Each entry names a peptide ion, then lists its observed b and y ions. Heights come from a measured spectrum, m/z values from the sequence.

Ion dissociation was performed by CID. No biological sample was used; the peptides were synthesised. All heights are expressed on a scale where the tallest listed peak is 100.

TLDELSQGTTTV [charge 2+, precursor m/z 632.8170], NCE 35
215.139 ... 2 [b2]
219.134 ... 5 [y2]
320.182 ... 5 [y3]
330.166 ... 4 [b3]
421.229 ... 2 [y4]
459.209 ... 10 [b4]
478.251 ... 15 [y5]
572.293 ... 54 [b5]
606.309 ... 28 [y6]
659.325 ... 15 [b6]
693.341 ... 100 [y7]
787.383 ... 20 [b7]
806.425 ... 12 [y8]
844.405 ... 3 [b8]
935.468 ... 3 [y9]
945.452 ... 13 [b9]
1046.500 ... 10 [b10]
1050.495 ... 1 [y10]
1147.548 ... 4 [b11]

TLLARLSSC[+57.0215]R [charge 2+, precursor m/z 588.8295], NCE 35
175.119 ... 24 [y1]
215.139 ... 44 [b2]
278.184 ... 3 [b5 2+]
328.223 ... 31 [b3]
335.150 ... 14 [y2]
378.242 ... 1 [b7 2+]
389.703 ... 6 [y6 2+]
399.260 ... 8 [b4]
422.182 ... 26 [y3]
425.222 ... 16 [y7 2+]
481.764 ... 44 [y8 2+]
501.774 ... 6 [b9 2+]
509.214 ... 69 [y4]
538.306 ... 21 [y9 2+]
555.361 ... 63 [b5]
622.298 ... 100 [y5]
668.445 ... 25 [b6]
755.477 ... 34 [b7]
778.399 ... 3 [y6]
842.509 ... 20 [b8]
849.436 ... 4 [y7]
962.520 ... 4 [y8]
1002.540 ... 55 [b9]
1075.604 ... 1 [y9]

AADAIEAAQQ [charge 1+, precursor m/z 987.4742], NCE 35
275.135 ... 1 [y2]
329.146 ... 2 [b4]
346.172 ... 1 [y3]
417.209 ... 3 [y4]
442.230 ... 4 [b5]
546.252 ... 10 [y5]
571.272 ... 17 [b6]
642.309 ... 47 [b7]
659.336 ... 4 [y6]
713.346 ... 94 [b8]
730.373 ... 6 [y7]
841.405 ... 100 [b9]
845.400 ... 3 [y8]
916.437 ... 1 [y9]

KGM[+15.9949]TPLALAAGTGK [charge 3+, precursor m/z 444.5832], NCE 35
147.113 ... 3 [y1]
167.083 ... 1 [b3 2+]
186.124 ... 1 [b2]
204.134 ... 3 [y2]
217.124 ... 2 [y5 2+]
252.642 ... 13 [y6 2+]
266.133 ... 5 [b5 2+]
305.182 ... 5 [y3]
309.184 ... 36 [y7 2+]
322.675 ... 10 [b6 2+]
333.159 ... 2 [b3]
344.703 ... 18 [y8 2+]
358.194 ... 34 [b7 2+]
362.203 ... 76 [y4]
401.245 ... 7 [y9 2+]
414.736 ... 64 [b8 2+]
433.241 ... 89 [y5]
434.207 ... 19 [b4]
449.771 ... 1 [y10 2+]
450.255 ... 26 [b9 2+]
485.773 ... 100 [b10 2+]
500.295 ... 1 [y11 2+]
504.278 ... 78 [y6]
514.284 ... 10 [b11 2+]
531.260 ... 6 [b5]
564.808 ... 10 [b12 2+]
573.813 ... 3 [y12 2+]
593.318 ... 5 [b13 2+]
602.324 ... 4 [y13 2+]
617.362 ... 34 [y7]
644.344 ... 17 [b6]
688.399 ... 13 [y8]
715.381 ... 38 [b7]
801.483 ... 3 [y9]
828.465 ... 15 [b8]
898.536 ... 1 [y10]
899.502 ... 3 [b9]
999.583 ... 1 [y11]

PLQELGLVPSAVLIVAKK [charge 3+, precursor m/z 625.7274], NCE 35
211.144 ... 4 [b2]
223.160 ... 1 [y4 2+]
275.208 ... 1 [y2]
336.244 ... 1 [y6 2+]
339.203 ... 11 [b3]
346.245 ... 2 [y3]
421.297 ... 1 [y8 2+]
445.313 ... 5 [y4]
468.245 ... 10 [b4]
513.340 ... 100 [y10 2+]
558.397 ... 8 [y5]
562.874 ... 10 [y11 2+]
581.329 ... 18 [b5]
619.416 ... 3 [y12 2+]
638.351 ... 5 [b6]
647.926 ... 22 [y13 2+]
671.481 ... 9 [y6]
704.469 ... 16 [y14 2+]
751.435 ... 25 [b7]
768.990 ... 14 [y15 2+]
770.550 ... 8 [y7]
833.019 ... 61 [y16 2+]
841.587 ... 4 [y8]
850.503 ... 22 [b8]
865.035 ... 3 [b17 2+]
928.619 ... 4 [y9]
947.556 ... 1 [b9]
1025.672 ... 37 [y10]
1034.588 ... 1 [b10]
1105.625 ... 2 [b11]
1124.740 ... 2 [y11]
1204.694 ... 1 [b12]
1237.824 ... 1 [y12]
1317.778 ... 1 [b13]
1407.930 ... 1 [y14]
1430.862 ... 1 [b14]
1529.930 ... 1 [b15]

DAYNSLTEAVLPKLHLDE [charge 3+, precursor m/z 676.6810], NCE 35
257.119 ... 1 [y4 2+]
263.087 ... 1 [y2]
313.661 ... 1 [y5 2+]
350.135 ... 4 [b3]
376.171 ... 1 [y3]
426.235 ... 2 [y7 2+]
464.178 ... 3 [b4]
482.777 ... 4 [y8 2+]
513.230 ... 1 [y4]
532.311 ... 1 [y9 2+]
551.210 ... 3 [b5]
567.830 ... 3 [y10 2+]
626.314 ... 1 [y5]
632.351 ... 6 [y11 2+]
682.875 ... 8 [y12 2+]
739.417 ... 20 [y13 2+]
754.409 ... 1 [y6]
758.406 ... 1 [b14 2+]
765.341 ... 1 [b7]
782.933 ... 22 [y14 2+]
826.936 ... 1 [b15 2+]
839.954 ... 44 [y15 2+]
851.462 ... 10 [y7]
883.478 ... 2 [b16 2+]
921.486 ... 100 [y16 2+]
940.991 ... 2 [b17 2+]
957.004 ... 1 [y17 2+]
964.546 ... 4 [y8]
965.421 ... 3 [b9]
1063.615 ... 1 [y9]
1064.490 ... 2 [b10]
1134.652 ... 1 [y10]
1177.573 ... 1 [b11]
1263.694 ... 1 [y11]
1364.742 ... 1 [y12]
1402.721 ... 1 [b13]
1477.826 ... 1 [y13]
1515.805 ... 1 [b14]
1564.858 ... 1 [y14]

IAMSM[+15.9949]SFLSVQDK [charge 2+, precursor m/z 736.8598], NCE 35
262.140 ... 9 [y2]
316.169 ... 4 [b3]
345.195 ... 1 [y6 2+]
390.198 ... 22 [y3]
403.201 ... 15 [b4]
462.245 ... 2 [y8 2+]
489.267 ... 26 [y4]
535.763 ... 6 [y9 2+]
550.236 ... 12 [b5]
576.299 ... 100 [y5]
579.279 ... 14 [y10 2+]
637.268 ... 8 [b6]
644.799 ... 92 [y11 2+]
680.318 ... 34 [y12 2+]
689.383 ... 47 [y6]
784.337 ... 14 [b7]
836.451 ... 32 [y7]
897.421 ... 34 [b8]
923.483 ... 62 [y8]
984.453 ... 7 [b9]
1070.519 ... 44 [y9]
1083.521 ... 12 [b10]
1157.551 ... 61 [y10]
1211.580 ... 17 [b11]
1288.591 ... 22 [y11]
1326.607 ... 13 [b12]
1359.628 ... 4 [y12]

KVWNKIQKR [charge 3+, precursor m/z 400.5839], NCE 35
152.111 ... 1 [y2 2+]
175.119 ... 12 [y1]
207.629 ... 1 [b3 2+]
216.140 ... 1 [y3 2+]
228.171 ... 2 [b2]
264.650 ... 1 [b4 2+]
272.682 ... 9 [y4 2+]
303.214 ... 4 [y2]
328.698 ... 1 [b5 2+]
336.729 ... 2 [y5 2+]
385.240 ... 7 [b6 2+]
393.751 ... 13 [y6 2+]
414.250 ... 1 [b3]
431.272 ... 14 [y3]
486.791 ... 85 [y7 2+]
513.316 ... 15 [b8 2+]
528.293 ... 4 [b4]
536.325 ... 100 [y8 2+]
544.357 ... 6 [y4]
656.388 ... 4 [b5]
672.452 ... 1 [y5]
769.472 ... 1 [b6]
786.494 ... 1 [y6]
897.531 ... 1 [b7]

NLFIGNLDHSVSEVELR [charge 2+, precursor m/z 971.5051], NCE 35
288.203 ... 12 [y2]
375.203 ... 36 [b3]
417.246 ... 12 [y3]
459.748 ... 1 [y8 2+]
488.287 ... 5 [b4]
516.314 ... 24 [y4]
528.278 ... 6 [y9 2+]
545.308 ... 5 [b5]
556.280 ... 1 [b10 2+]
585.791 ... 1 [y10 2+]
642.333 ... 9 [y11 2+]
645.357 ... 10 [y5]
649.330 ... 1 [b12 2+]
659.351 ... 4 [b6]
699.355 ... 3 [y12 2+]
713.852 ... 1 [b13 2+]
727.865 ... 23 [y13 2+]
732.389 ... 57 [y6]
763.386 ... 1 [b14 2+]
772.435 ... 10 [b7]
784.407 ... 31 [y14 2+]
827.907 ... 1 [b15 2+]
831.457 ... 31 [y7]
857.942 ... 100 [y15 2+]
884.449 ... 2 [b16 2+]
887.462 ... 8 [b8]
918.489 ... 71 [y8]
1024.521 ... 19 [b9]
1055.548 ... 92 [y9]
1111.553 ... 13 [b10]
1170.575 ... 80 [y10]
1210.621 ... 16 [b11]
1283.659 ... 29 [y11]
1297.654 ... 5 [b12]
1397.702 ... 19 [y12]
1426.696 ... 12 [b13]
1454.723 ... 77 [y13]
1525.765 ... 10 [b14]
1567.807 ... 25 [y14]
1654.807 ... 16 [b15]
1714.876 ... 5 [y15]
1767.891 ... 5 [b16]

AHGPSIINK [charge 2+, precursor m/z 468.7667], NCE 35
147.113 ... 4 [y1]
182.092 ... 1 [b4 2+]
209.103 ... 54 [b2]
244.166 ... 3 [y4 2+]
261.156 ... 16 [y2]
266.125 ... 11 [b3]
282.150 ... 1 [b6 2+]
336.208 ... 1 [y6 2+]
363.178 ... 1 [b4]
364.719 ... 1 [y7 2+]
374.240 ... 5 [y3]
433.248 ... 23 [y8 2+]
450.210 ... 20 [b5]
487.324 ... 1 [y4]
563.294 ... 9 [b6]
574.356 ... 2 [y5]
671.409 ... 19 [y6]
676.378 ... 25 [b7]
728.430 ... 100 [y7]
790.421 ... 13 [b8]
865.489 ... 1 [y8]